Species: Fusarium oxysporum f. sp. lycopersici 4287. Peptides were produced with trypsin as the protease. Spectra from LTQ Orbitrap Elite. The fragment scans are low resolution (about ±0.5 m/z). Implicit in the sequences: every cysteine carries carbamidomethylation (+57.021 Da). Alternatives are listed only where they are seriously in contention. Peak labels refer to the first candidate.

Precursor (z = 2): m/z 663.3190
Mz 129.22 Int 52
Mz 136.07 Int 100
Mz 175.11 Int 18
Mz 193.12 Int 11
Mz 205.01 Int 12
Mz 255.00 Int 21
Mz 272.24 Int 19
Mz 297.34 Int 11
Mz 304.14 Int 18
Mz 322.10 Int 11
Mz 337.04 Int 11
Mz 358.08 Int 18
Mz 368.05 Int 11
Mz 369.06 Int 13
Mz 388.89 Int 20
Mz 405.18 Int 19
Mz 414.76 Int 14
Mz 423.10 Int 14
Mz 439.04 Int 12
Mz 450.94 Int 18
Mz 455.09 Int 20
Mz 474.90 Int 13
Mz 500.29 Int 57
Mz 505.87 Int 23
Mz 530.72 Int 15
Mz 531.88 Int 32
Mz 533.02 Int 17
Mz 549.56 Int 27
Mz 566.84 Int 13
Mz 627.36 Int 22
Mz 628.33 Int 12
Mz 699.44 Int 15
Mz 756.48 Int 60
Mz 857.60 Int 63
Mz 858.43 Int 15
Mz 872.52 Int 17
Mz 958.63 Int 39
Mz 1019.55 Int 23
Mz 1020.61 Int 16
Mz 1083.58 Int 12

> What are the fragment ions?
[(175.11, "y(1) +R"), (272.24, "y(2) +P"), (500.29, "y(4) +PM"), (699.44, "y(6) +AQ"), (756.48, "y(7) +G"), (857.60, "y(8) +T"), (958.63, "y(9) +T"), (627.36, "b(6)"), (136.07, "immonium Y"), (858.43, "y(8) isotope")]

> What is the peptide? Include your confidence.
FGYTTGAQPMPR, secure